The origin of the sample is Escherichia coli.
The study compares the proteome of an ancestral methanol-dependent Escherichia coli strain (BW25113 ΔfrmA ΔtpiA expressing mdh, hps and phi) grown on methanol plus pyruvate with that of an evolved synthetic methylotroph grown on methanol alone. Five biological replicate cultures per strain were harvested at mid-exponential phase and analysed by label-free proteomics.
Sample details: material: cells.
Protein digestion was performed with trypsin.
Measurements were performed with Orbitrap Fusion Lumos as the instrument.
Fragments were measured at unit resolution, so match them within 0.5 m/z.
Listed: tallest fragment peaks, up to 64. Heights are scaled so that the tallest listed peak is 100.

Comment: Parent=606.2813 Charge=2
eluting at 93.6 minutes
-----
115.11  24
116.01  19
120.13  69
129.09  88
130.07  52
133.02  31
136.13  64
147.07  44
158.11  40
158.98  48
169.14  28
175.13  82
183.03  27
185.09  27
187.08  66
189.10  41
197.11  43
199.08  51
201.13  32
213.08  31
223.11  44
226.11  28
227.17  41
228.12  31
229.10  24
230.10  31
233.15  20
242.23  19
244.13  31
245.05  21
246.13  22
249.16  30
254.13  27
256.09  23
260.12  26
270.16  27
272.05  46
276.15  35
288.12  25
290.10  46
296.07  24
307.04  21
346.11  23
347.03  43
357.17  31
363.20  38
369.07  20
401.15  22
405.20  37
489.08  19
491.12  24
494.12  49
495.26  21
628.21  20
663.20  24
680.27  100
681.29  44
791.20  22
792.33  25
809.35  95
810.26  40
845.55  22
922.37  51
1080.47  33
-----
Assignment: MGTIEWMSTR - 99%
Modifications: none | Elemental formula: C51H82N14O16S2 | Theoretical neutral mass: 1210.5475 Da | Share of listed intensity explained: 37% | From protein: Pyruvate dehydrogenase [ubiquinone] (poxB, P07003) | Location: 39-48 | Taxon: Escherichia coli | Neutral mass: 1210.548 Da
What each peak is: 158.98 [immonium W]; 175.13 [y1]; 189.10 [b2]; 272.05 [b3-H2O]; 276.15 [y2]; 290.10 [b3]; 346.11 [y3-NH3]; 363.20 [y3]; 405.20 [y6^2+]; 494.12 [y4]; 495.26 [y4 M+1]; 663.20 [y5-NH3]; 680.27 [y5]; 681.29 [y5 M+1]; 792.33 [y6-NH3]; 809.35 [y6]; 810.26 [y6 M+1]; 922.37 [y7]; 1080.47 [y9]